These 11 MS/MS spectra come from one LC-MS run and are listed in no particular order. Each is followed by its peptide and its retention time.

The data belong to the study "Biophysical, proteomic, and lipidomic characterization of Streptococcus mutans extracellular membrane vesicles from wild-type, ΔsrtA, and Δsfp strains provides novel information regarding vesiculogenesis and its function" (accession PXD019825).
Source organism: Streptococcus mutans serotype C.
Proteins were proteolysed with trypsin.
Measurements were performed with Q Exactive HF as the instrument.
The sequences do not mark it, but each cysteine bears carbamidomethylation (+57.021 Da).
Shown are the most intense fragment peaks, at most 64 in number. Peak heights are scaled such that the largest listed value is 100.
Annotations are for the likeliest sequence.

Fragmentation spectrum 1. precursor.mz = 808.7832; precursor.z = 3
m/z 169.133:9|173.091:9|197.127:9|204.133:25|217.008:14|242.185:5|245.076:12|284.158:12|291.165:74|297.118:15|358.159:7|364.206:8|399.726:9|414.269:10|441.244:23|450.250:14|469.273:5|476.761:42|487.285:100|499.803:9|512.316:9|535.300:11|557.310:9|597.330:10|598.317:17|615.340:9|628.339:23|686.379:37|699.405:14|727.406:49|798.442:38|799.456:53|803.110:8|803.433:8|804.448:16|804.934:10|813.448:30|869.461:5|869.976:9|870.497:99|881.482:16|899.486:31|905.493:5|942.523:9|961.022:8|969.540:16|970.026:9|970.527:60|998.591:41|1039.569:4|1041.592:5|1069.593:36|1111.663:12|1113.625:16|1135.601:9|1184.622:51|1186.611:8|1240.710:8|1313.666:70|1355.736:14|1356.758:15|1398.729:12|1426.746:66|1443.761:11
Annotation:
ion	m/z
y(5)	487.285
y(9)	870.497
y(3)	291.165
b(13)	1313.666
b(14)	1426.746
b(10)	970.527
y(8)	799.456
b(12)	1184.622
b(7)	727.406
b(10)-H2O^2	476.761
y(10)	998.591
b(8)	798.442
y(7)	686.379
b(11)	1069.593
b(9)	899.486
b(16)^2	813.448
y(2)	204.133
b(6)	628.339
b(9)-H2O^2	441.244
y(6)-NH3	598.317
b(19)^2	969.540
b(9)-H2O	881.482
b(16)-H2O^2	804.448
b(9)^2	450.250
y(13)	1355.736
internal DE	245.076
y(11)	1111.663
internal PVS	284.158
b(11)^2	535.300
b(16)-NH3^2	804.934
y(6)-H2O	597.330
b(17)^2	869.976
y(6)	615.340
internal TA	173.091
y(10)^2	499.803
internal PV-CO	169.133
b(8)^2	399.726
b(5)	557.310
internal PV	197.127
b(7)^2	364.206
y(12)	1240.710
b(19)-NH3^2	961.022
parent-NH3^3	803.110
internal DEL	358.159
b(18)^2	905.493
internal LK	242.185
y(5)-H2O	469.273
Match: RGIETAVATAVDELKAIAQPVSGK
Match confidence: 99%
Retention time: 112.9 min

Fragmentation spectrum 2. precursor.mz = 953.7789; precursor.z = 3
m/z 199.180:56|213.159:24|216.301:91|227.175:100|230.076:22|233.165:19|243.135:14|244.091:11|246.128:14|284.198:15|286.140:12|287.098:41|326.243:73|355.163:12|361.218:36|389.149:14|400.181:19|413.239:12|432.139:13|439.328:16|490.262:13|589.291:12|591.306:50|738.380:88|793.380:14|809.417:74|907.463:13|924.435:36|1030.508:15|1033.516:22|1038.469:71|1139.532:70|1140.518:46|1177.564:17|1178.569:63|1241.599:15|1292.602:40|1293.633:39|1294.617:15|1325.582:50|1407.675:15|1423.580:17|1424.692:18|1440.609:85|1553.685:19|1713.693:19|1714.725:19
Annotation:
ion	m/z
b(2)	227.175
y(6)	738.380
y(13)	1440.609
y(7)	809.417
b(3)	326.243
y(9)	1038.469
y(10)	1139.532
a(2)	199.180
y(5)	591.306
y(12)	1325.582
y(3)	361.218
y(8)	924.435
internal IV	213.159
internal ND	230.076
b(9)	1033.516
y(14)	1553.685
y(13)-NH3	1423.580
b(4)	439.328
internal DIC	389.149
y(4)	490.262
internal LDG	286.140
Match: LIVLYDSNDICLDGETNDAFTESVR
Match confidence: 99%
Retention time: 112.4 min

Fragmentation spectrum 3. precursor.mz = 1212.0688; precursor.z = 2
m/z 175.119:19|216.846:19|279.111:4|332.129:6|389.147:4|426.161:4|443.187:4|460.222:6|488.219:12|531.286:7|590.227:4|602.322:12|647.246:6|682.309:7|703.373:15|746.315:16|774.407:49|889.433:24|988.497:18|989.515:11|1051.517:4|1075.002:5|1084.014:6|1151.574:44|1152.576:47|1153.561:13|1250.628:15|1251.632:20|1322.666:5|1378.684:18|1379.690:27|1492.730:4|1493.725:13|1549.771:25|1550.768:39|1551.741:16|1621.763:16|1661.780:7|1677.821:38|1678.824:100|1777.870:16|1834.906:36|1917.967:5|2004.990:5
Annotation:
ion	m/z
y(7)	774.407
y(10) M+1	1152.576
y(10)	1151.574
y(15) M+1	1550.768
y(17)	1677.821
y(13) M+1	1379.690
y(15)	1549.771
y(8)	889.433
y(11) M+1	1251.632
y(1)	175.119
y(9)	988.497
y(13)	1378.684
b(8)	746.315
y(11)	1250.628
y(6)	703.373
internal PSM[+15.9949]GV	488.219
y(5)	602.322
y(4)	531.286
b(8)-CH4SO	682.309
b(7)	647.246
y(14)	1492.730
b(6)	590.227
b(5)-NH3	426.161
b(5)	443.187
internal PSM[+15.9949]G	389.147
Match: SGNPSM[+15.9949]GVGAGNGAVYVDATANLER
Match confidence: 99%
Retention time: 66.6 min

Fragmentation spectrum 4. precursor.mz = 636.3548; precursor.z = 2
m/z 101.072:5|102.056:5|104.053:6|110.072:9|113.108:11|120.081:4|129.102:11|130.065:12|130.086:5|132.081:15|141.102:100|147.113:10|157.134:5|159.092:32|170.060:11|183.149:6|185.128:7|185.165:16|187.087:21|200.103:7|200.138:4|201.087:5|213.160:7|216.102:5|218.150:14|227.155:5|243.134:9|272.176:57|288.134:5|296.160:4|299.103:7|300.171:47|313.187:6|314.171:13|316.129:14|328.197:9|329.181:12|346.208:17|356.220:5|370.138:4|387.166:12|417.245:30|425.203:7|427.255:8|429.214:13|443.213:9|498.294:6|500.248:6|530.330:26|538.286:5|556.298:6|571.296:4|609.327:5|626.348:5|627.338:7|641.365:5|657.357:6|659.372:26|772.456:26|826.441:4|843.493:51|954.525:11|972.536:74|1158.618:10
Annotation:
ion	m/z
y(9)	972.536
a(2)	272.176
y(8)	843.493
b(2)	300.171
Imm-W	159.092
y(4)	417.245
y(6)	659.372
y(7)	772.456
y(5)	530.330
y(3)	346.208
internal WE	316.129
y(2)	218.150
internal EAL	314.171
b(3)	429.214
y(3)-NH3	329.181
internal WEA	387.166
y(9)-H2O	954.525
y(1)-H2O	129.102
y(10)	1158.618
y(1)	147.113
internal LE	243.134
y(3)-H2O	328.197
internal EALE	443.213
internal ALEL	427.255
internal AQ	200.103
internal AL	185.128
b(4)	500.248
internal LAQ	313.187
Imm-E	102.056
internal AL-CO	157.134
internal EA	201.087
y(1)-NH3	130.086
internal WE-CO	288.134
y(6)-H2O	641.365
internal LEL	356.220
Imm-Q	101.072
internal EAL-H2O	296.160
y(10)-NH3^2	571.296
y(2)-H2O	200.138
Match: IWEALELAQAK
Match confidence: 99%
Retention time: 80.5 min

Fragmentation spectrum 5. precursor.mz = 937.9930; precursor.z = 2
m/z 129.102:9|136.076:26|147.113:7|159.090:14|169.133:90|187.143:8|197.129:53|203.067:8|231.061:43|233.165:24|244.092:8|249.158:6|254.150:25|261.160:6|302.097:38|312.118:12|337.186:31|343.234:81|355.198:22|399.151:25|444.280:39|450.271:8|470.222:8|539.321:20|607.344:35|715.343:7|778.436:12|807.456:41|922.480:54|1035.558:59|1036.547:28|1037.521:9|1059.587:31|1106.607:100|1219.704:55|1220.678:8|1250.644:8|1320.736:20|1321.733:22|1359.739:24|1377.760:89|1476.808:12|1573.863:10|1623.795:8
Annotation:
ion	m/z
y(10)	1106.607
internal PV-CO	169.133
y(13)	1377.760
y(3)	343.234
y(9)	1035.558
y(11)	1219.704
y(8)	922.480
internal PV	197.129
b(2)	231.061
y(7)	807.456
y(4)	444.280
b(3)	302.097
y(5)	607.344
Imm-Y	136.076
internal PVG	254.150
b(4)	399.151
y(13)-H2O	1359.739
internal PVGT	355.198
y(12) M+1	1321.733
internal PVGTLA	539.321
y(12)	1320.736
y(14)	1476.808
y(15)-H2O^2	778.436
y(15)	1573.863
y(1)-H2O	129.102
a(2)	203.067
y(1)	147.113
Match: DDAPVGTLAIDSIYTPVK
Match confidence: 99%
Retention time: 99.7 min

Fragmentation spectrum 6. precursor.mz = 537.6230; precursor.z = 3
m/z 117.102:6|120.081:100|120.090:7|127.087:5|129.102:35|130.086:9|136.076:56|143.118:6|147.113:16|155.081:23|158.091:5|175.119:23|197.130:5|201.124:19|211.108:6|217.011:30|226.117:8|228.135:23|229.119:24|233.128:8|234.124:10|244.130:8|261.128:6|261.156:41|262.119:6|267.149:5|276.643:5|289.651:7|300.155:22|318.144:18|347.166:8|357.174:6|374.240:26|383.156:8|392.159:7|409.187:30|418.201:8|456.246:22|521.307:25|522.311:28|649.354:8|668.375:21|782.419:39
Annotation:
ion	m/z
Imm-F	120.081
Imm-Y	136.076
y(2)	261.156
y(6)	782.419
y(1)-H2O	129.102
internal NFF	409.187
y(3)	374.240
y(4)	521.307
b(2)	229.119
internal IN	228.135
internal GP	155.081
b(5)	456.246
b(3)	300.155
y(5)	668.375
a(2)	201.124
internal GPY	318.144
y(1)	147.113
internal NF-CO	234.124
y(1)-NH3	130.086
y(2)-NH3	244.130
internal EAVG	357.174
internal NF	262.119
b(2)-H2O	211.108
internal GP-CO	127.087
Match: VEAVGPYINFFLNK
Match confidence: 99%
Retention time: 108.1 min

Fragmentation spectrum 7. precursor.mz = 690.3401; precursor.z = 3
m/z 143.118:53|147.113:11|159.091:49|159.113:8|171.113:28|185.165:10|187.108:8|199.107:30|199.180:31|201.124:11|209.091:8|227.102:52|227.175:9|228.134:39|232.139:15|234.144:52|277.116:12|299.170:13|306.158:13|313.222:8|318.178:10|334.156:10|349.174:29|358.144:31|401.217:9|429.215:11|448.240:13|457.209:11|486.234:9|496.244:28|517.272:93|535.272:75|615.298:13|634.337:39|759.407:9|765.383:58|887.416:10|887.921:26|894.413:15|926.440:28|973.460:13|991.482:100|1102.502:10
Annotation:
ion	m/z
y(9)	991.482
y(5)-H2O	517.272
y(5)	535.272
y(7)	765.383
a(2)	143.118
internal EP	227.102
y(2)	234.144
Imm-W	159.091
y(6)	634.337
internal PEM	358.144
internal EP-CO	199.107
y(3)	349.174
y(9)^2	496.244
b(2)	171.113
y(8)	894.413
internal WF-CO	306.158
y(4)	448.240
y(9)-H2O	973.460
b(3)	299.170
internal FE	277.116
internal PEMV	457.209
y(1)	147.113
b(4)-NH3	429.215
y(10)-H2O	1102.502
internal FGL	318.178
internal WF	334.156
b(5)-NH3	486.234
internal VS	187.108
internal EP-H2O	209.091
internal VS-CO	159.113
Match: GLQFGLWFEPEMVSVDSK
Match confidence: 99%
Retention time: 127.9 min

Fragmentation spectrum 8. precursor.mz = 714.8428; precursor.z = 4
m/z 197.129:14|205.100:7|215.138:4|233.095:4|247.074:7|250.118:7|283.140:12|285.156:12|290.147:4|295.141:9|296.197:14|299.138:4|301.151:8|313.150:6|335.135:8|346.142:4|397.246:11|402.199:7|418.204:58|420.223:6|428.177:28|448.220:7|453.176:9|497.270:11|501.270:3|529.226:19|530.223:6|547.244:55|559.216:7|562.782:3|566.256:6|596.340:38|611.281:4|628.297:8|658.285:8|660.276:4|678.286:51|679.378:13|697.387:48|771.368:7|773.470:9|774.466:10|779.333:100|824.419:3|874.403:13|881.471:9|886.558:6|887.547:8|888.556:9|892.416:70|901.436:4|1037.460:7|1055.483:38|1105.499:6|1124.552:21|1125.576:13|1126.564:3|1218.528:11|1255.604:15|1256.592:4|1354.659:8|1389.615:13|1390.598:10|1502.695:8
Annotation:
ion	m/z
y(7)	779.333
y(8)	892.416
y(4)	418.204
y(5)	547.244
y(6)	678.286
b(7)	697.387
y(9)	1055.483
b(6)	596.340
internal PSQD	428.177
b(11)	1124.552
y(5)-H2O	529.226
b(12)	1255.604
internal PV	197.129
internal PVV	296.197
y(12)	1389.615
y(8)-H2O	874.403
b(7)-H2O	679.378
b(3)-H2O	283.140
internal LGN	285.156
y(10)	1218.528
internal PVVT	397.246
b(5)	497.270
b(9)	881.471
internal PSQ-H2O	295.141
b(12)^2	628.297
y(13)	1502.695
internal GNY	335.135
b(13)	1354.659
y(11)-NH3^2	658.285
b(3)	301.151
internal TM-CO	205.100
internal DM	247.074
y(9)-H2O	1037.460
internal PSQDM	559.216
internal LGNY	448.220
y(5)-NH3	530.223
internal PSQ	313.150
y(2)	290.147
y(6)-H2O	660.276
b(17)^2	901.436
internal LT	215.138
internal TM	233.095
internal DMV	346.142
b(11)^2	562.782
Match: DGKPVVTPSQDMVLGNYYLTMEGADR
Match confidence: 99%
Retention time: 96.9 min

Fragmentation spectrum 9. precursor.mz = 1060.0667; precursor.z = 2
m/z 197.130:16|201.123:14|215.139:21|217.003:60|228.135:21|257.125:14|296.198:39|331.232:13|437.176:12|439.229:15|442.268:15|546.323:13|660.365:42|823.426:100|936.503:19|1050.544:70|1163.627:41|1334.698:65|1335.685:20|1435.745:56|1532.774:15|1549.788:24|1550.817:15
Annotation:
ion	m/z
y(7)	823.426
y(9)	1050.544
y(12)	1334.698
y(13)	1435.745
y(6)	660.365
y(10)	1163.627
b(3)-H2O	296.198
y(14)	1549.788
b(2)	215.139
internal VQ	228.135
y(8)	936.503
b(2)-H2O	197.130
y(14)-NH3	1532.774
b(4)	442.268
y(2)-NH3	201.123
internal QQ	257.125
y(5)	546.323
y(3)	331.232
Match: ITVQQNTGNLNIYNSQIAK
Match confidence: 90%
Retention time: 62.9 min

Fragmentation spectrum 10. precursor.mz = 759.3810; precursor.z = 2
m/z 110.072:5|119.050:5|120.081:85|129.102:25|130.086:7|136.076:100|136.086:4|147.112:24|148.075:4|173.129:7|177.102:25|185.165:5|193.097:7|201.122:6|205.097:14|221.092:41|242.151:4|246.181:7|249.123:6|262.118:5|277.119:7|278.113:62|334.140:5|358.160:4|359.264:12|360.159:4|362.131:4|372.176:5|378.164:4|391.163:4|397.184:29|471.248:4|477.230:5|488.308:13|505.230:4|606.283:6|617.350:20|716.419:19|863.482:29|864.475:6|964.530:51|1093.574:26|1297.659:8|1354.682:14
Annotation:
ion	m/z
Imm-Y	136.076
Imm-F	120.081
b(3)	278.113
y(8)	964.530
b(2)	221.092
y(7)	863.482
y(9)	1093.574
internal GF-CO	177.102
y(1)-H2O	129.102
y(1)	147.112
y(5)	617.350
y(6)	716.419
y(12)	1354.682
internal GF	205.097
y(4)	488.308
y(3)	359.264
y(11)	1297.659
y(2)	246.181
internal FE	277.119
a(2)	193.097
y(1)-NH3	130.086
internal TF	249.123
internal EEL	372.176
internal GFE	334.140
internal ETFV	477.230
internal GGF	262.118
internal FVEE	505.230
internal GGFE	391.163
internal VEE	358.160
internal FET	378.164
Match: YGGFETFVEELVK
Match confidence: 99%
Retention time: 121.2 min

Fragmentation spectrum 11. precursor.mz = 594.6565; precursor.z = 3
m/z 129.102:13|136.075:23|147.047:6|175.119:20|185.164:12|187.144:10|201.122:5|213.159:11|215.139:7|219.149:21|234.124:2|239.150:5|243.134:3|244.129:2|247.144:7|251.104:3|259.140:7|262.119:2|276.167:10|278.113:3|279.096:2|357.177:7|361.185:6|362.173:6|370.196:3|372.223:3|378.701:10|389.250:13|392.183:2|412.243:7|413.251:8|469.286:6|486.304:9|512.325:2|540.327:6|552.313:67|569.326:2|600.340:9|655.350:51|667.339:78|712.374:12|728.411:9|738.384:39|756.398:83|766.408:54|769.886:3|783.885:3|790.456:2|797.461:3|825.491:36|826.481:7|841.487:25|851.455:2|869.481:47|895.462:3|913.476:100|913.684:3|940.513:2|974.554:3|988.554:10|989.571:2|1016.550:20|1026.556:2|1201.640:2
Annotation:
ion	m/z
y(7)	913.476
b(7)	756.398
y(5)	667.339
y(4)	552.313
y(6)	766.408
b(6)	655.350
b(8)	869.481
b(7)-H2O	738.384
a(8)	841.487
Imm-Y	136.075
internal FV-CO	219.149
y(1)	175.119
b(9)	1016.550
y(3)	389.250
a(9)	988.554
b(7)^2	378.701
y(2)	276.167
internal TI-CO	187.144
internal FV	247.144
y(2)-NH3	259.140
internal TI	215.139
b(4)	469.286
b(5)	540.327
internal FVD	362.173
b(2)-NH3	239.150
y(3)-NH3	372.223
internal DY-CO	251.104
y(7)-H2O	895.462
y(8)	1026.556
a(5)	512.325
internal DYL	392.183
internal DY	279.096
Match: VRVNADTIFVDYLTR
Match confidence: 99%
Another precursor seems to contribute: LVIENLEDSYNFDPKNPTLR (4+), giving b(2) 213.159, y(4) 486.304, b(5) 569.326, y(7) 825.491, y(8) 940.513
Retention time: 87.5 min